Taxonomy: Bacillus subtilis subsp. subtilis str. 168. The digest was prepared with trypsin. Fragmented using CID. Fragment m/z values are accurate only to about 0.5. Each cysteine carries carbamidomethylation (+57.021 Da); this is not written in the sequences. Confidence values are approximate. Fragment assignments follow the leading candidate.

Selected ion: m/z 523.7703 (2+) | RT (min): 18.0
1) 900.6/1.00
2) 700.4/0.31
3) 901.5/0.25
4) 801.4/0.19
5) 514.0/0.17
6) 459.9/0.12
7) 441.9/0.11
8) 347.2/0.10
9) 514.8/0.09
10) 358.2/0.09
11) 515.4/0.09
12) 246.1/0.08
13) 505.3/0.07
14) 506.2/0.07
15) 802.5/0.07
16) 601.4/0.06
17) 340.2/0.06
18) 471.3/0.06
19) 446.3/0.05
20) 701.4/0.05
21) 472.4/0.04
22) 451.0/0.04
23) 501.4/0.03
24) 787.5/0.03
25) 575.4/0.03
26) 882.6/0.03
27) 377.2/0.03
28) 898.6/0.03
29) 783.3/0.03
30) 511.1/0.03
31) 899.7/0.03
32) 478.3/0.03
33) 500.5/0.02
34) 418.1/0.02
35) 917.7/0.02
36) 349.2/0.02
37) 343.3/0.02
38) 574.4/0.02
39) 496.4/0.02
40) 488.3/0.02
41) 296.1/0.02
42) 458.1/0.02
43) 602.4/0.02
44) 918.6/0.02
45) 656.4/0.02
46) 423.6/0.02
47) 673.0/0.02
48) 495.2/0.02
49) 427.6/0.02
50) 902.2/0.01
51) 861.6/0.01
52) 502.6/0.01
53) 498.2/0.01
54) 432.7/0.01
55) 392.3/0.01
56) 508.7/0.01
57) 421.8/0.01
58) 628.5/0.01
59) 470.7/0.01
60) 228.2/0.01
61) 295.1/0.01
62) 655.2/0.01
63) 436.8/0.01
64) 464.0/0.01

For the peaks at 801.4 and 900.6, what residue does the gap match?
It works out to 99.2, which fits valine (V) (residue mass 99.1).

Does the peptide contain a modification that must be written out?
No modification to report.

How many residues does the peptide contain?
A total of 9 residues.

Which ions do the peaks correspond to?
m/z 246.1: y2
m/z 343.3: b3
m/z 347.2: y3
m/z 441.9: b8-H2O(2+)
m/z 446.3: y4
m/z 514.8: p-H2O(2+)
m/z 575.4: y5
m/z 601.4: b5
m/z 602.4: b5+i
m/z 700.4: b6
m/z 701.4: b6+i
m/z 801.4: b7
m/z 882.6: b8-H2O
m/z 900.6: b8

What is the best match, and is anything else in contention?
KVDEEVTVQ
P(correct): 0.99

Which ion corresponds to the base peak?
What appears at m/z 900.6 is b8, namely the first 8 residues (KVDEEVTV), charge 1+.